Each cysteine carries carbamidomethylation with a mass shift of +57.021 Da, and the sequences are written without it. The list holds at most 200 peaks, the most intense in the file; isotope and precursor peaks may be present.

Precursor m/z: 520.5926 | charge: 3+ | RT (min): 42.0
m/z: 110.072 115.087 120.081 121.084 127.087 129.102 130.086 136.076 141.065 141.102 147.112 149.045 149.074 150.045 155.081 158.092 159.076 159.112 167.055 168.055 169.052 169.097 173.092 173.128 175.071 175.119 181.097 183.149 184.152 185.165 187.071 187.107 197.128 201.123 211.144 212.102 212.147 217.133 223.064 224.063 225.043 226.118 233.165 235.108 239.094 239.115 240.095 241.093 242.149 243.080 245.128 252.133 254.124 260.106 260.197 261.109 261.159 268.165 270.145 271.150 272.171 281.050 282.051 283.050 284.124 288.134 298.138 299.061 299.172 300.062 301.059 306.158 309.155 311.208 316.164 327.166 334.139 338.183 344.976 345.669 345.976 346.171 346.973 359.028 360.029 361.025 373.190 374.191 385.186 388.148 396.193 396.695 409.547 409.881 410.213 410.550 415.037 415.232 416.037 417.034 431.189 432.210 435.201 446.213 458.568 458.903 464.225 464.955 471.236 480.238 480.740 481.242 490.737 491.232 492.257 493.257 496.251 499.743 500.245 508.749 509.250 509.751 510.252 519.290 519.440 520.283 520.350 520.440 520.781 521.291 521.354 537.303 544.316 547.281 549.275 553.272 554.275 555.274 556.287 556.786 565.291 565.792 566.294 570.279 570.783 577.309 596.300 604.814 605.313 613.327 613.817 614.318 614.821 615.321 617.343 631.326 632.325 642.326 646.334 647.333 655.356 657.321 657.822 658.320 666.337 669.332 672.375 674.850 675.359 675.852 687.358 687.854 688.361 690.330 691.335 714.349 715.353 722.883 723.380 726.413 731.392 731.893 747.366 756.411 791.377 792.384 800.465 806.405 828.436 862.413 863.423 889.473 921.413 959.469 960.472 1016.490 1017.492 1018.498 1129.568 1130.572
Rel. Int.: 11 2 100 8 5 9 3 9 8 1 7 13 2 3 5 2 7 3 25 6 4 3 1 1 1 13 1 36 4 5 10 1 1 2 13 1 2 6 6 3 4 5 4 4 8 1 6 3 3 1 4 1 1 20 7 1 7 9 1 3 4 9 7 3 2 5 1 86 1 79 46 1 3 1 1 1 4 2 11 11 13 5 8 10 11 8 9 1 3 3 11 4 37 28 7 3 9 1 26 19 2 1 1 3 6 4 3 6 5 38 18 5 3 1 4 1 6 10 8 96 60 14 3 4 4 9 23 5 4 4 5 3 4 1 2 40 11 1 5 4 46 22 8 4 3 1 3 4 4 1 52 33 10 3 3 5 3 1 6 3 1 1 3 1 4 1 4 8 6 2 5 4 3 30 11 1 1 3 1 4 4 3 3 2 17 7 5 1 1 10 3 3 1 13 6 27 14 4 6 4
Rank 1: ADFPLGPATHGGTYR (99%)
Molecular formula: C70H102N20O21
Matched intensity: 58%
Precursor neutral mass: 1558.756 Da
Residues the ladder does not order: A1-D2, G12-T13
What each peak is:
mz,ion
110.072,H immonium
120.081,F immonium
121.084,F immonium M+1
127.087,internal GP-CO
136.076,Y immonium
141.102,internal PA-CO
155.081,internal GP
158.092,y1-NH3
159.076,a2
169.097,internal PA
173.092,internal AT
175.119,y1
183.149,internal PL-CO
184.152,internal PL-CO M+1
187.071,b2
211.144,internal PL
212.147,internal PL M+1
217.133,internal FP-CO
226.118,internal GPA
239.115,internal TH
245.128,internal FP
252.133,internal PAT-H2O
268.165,internal PLG
270.145,internal PAT
327.166,internal GPAT
334.139,b3
338.183,y2
345.669,y6^2+
346.171,y6^2+ M+1
396.193,y7^2+
396.695,y7^2+ M+1
409.547,y12^3+
409.881,y12^3+ M+1
410.213,y12^3+ M+2
410.550,y12^3+ M+3
415.232,internal FPLG
431.189,b4
458.568,y13^3+
458.903,y13^3+ M+1
464.225,internal PATHG
471.236,y9-H2O^2+
480.238,y9^2+
480.740,y9^2+ M+1
481.242,y9^2+ M+2
496.251,y4
499.743,y10-H2O^2+
500.245,y10-H2O^2+ M+1
508.749,y10^2+
509.250,y10^2+ M+1
509.751,y10^2+ M+2
510.252,y10^2+ M+3
537.303,internal PLGPAT
553.272,y5
554.275,y5 M+1
555.274,y5 M+2
556.287,y11-H2O^2+
556.786,y11-H2O^2+ M+1
565.291,y11^2+
565.792,y11^2+ M+1
566.294,y11^2+ M+2
604.814,y12-H2O^2+
605.313,y12-H2O^2+ M+1
613.817,y12^2+
614.318,y12^2+ M+1
614.821,y12^2+ M+2
615.321,y12^2+ M+3
690.330,y6
691.335,y6 M+1
791.377,y7
792.384,y7 M+1
862.413,y8
863.423,y8 M+1
959.469,y9
960.472,y9 M+1
1016.490,y10
1017.492,y10 M+1
1018.498,y10 M+2
1129.568,y11
1130.572,y11 M+1

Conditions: Species of origin: Homo sapiens. Fragmentation method: HCD.